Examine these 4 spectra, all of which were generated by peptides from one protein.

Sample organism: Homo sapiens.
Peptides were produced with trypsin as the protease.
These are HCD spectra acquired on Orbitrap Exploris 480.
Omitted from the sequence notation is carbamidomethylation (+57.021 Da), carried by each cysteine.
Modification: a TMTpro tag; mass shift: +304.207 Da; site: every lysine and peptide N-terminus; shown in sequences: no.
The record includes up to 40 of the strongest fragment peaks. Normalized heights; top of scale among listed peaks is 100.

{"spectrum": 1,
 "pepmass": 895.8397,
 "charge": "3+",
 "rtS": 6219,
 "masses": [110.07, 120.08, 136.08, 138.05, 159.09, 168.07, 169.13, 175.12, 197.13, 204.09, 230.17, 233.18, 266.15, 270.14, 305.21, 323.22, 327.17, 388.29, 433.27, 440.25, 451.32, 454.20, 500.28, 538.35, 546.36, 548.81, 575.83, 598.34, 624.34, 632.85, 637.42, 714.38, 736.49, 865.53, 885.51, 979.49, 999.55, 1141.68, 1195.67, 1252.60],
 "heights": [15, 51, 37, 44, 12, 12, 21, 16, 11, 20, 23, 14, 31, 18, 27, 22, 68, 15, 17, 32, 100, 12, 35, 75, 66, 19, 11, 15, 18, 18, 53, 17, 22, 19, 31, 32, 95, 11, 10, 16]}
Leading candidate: QLPGGQNPVSYVYLEVVSK (prob. 99%)
Assigned peaks: 136.08 is immonium Y; 169.13 is int. PV-CO; 197.13 is int. PV; 305.21 is whole tag; 433.27 is b1; 451.32 is y1; 454.20 is int. PGGQN; 538.35 is y2; 546.36 is b2; 637.42 is y3; 736.49 is y4; 865.53 is y5; 885.51 is b6; 999.55 is b7; 1141.68 is y7; 1195.67 is b9

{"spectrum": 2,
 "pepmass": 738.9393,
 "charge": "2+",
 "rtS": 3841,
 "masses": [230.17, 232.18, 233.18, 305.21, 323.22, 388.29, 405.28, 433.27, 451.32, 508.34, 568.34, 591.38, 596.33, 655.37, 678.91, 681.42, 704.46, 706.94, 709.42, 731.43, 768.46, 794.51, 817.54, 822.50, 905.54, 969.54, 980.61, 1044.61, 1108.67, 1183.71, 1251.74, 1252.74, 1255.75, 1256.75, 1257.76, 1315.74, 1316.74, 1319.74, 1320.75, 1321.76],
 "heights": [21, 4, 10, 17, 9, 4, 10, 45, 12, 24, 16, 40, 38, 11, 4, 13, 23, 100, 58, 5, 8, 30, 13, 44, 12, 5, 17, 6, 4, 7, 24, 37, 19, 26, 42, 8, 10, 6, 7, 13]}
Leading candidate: QYLIM(+15.99)GK (prob. 99%)
Assigned peaks: 305.21 is whole tag; 405.28 is a1; 433.27 is b1; 451.32 is y1; 508.34 is y2; 568.34 is a2; 591.38 is y3-CH4SO; 596.33 is b2; 655.37 is y3; 681.42 is a3; 704.46 is y4-CH4SO; 706.94 is p-CH4SO²⁺; 709.42 is b3; 768.46 is y4; 794.51 is a4; 817.54 is y5-CH4SO; 822.50 is b4; 905.54 is b5-CH4SO; 969.54 is b5; 980.61 is y6-CH4SO; 1044.61 is y6

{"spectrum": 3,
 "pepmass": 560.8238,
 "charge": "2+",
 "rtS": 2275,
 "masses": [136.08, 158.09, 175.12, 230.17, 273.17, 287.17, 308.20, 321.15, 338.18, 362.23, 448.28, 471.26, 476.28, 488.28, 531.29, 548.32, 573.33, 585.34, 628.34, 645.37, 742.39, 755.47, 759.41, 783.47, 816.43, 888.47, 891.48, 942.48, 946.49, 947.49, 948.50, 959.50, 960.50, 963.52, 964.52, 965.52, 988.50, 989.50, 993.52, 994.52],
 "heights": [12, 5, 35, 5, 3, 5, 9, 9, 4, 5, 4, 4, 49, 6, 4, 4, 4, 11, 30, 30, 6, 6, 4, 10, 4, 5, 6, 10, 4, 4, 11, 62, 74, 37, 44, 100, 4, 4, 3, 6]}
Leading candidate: GNPPIYR (prob. 99%)
Assigned peaks: 136.08 is immonium Y; 158.09 is y1-NH3; 175.12 is y1; 308.20 is int. PPI; 321.15 is y2-NH3; 338.18 is y2; 362.23 is b1; 448.28 is a2; 471.26 is int. PPIY; 476.28 is b2; 531.29 is y4-NH3; 548.32 is y4; 573.33 is b3; 628.34 is y5-NH3; 645.37 is y5; 742.39 is y6-NH3; 755.47 is a5; 759.41 is y6; 783.47 is b5

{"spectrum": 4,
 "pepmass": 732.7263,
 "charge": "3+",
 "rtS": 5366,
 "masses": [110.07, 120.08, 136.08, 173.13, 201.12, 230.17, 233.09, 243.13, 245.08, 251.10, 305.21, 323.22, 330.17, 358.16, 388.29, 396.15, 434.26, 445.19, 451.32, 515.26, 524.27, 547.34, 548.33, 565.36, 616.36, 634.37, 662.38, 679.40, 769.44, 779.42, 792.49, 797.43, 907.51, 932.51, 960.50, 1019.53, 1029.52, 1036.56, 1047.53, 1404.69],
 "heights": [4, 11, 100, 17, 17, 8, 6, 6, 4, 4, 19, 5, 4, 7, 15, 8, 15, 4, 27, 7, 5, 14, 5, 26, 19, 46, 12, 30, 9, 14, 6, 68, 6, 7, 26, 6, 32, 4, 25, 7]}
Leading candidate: ELSYYSLEDLNNK (prob. 99%)
Assigned peaks: 136.08 is immonium Y; 173.13 is int. LS-CO; 201.12 is int. LS; 233.09 is int. SY-H2O; 243.13 is int. LE; 245.08 is int. ED; 251.10 is int. SY; 305.21 is whole tag; 330.17 is int. SLE; 358.16 is int. LED; 434.26 is b1; 445.19 is int. SLED; 451.32 is y1; 547.34 is b2; 548.33 is y2-NH3; 565.36 is y2; 616.36 is b3-H2O; 634.37 is b3; 662.38 is y3-NH3; 679.40 is y3; 769.44 is a4; 779.42 is b4-H2O; 792.49 is y4; 797.43 is b4; 907.51 is y5; 932.51 is a5; 960.50 is b5; 1019.53 is y6-NH3; 1029.52 is b6-H2O; 1036.56 is y6; 1047.53 is b6; 1404.69 is b9

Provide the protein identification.
Complement C5 (C5, P01031).